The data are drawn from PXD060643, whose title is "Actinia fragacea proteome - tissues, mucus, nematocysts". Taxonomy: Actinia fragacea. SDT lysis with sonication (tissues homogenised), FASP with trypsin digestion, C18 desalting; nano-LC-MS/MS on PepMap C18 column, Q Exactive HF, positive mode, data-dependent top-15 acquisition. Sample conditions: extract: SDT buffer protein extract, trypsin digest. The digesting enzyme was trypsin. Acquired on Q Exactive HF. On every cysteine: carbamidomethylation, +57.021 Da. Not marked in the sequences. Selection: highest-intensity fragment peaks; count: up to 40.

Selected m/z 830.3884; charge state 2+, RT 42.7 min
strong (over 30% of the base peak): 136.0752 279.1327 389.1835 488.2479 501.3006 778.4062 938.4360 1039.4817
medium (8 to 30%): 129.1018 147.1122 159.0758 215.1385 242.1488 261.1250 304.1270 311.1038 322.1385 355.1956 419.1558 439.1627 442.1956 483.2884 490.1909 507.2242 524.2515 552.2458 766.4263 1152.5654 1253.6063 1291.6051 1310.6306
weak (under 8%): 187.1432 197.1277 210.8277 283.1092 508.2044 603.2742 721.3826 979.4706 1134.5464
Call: ADYGTLTCGGYPGSIK (confidence 99%)
Modifications: only the fixed ones
Chemical formula: C72H110N18O25S
Precursor mass error: +0.7 ppm
Cleavage: one end was not made by the enzyme
Explained peaks: 147.1122 y1 +K, 501.3006 y5, 721.3826 y7 +GY, 778.4062 y8 +G, 938.4360 y9 +C, 1039.4817 y10 +T, 1152.5654 y11 +L, 1253.6063 y12 +T, 1310.6306 y13 +G, 508.2044 b5, 129.1018 y1-H2O, 483.2884 y5-H2O, 1134.5464 y11-H2O, 490.1909 b5-H2O, 603.2742 b6-H2O, 159.0758 a2, 322.1385 a3, 187.1432 internal-TL-CO, 197.1277 internal-TL-H2O, 215.1385 internal-TL, 355.1956 internal-PGSI, 136.0752 Imm-Y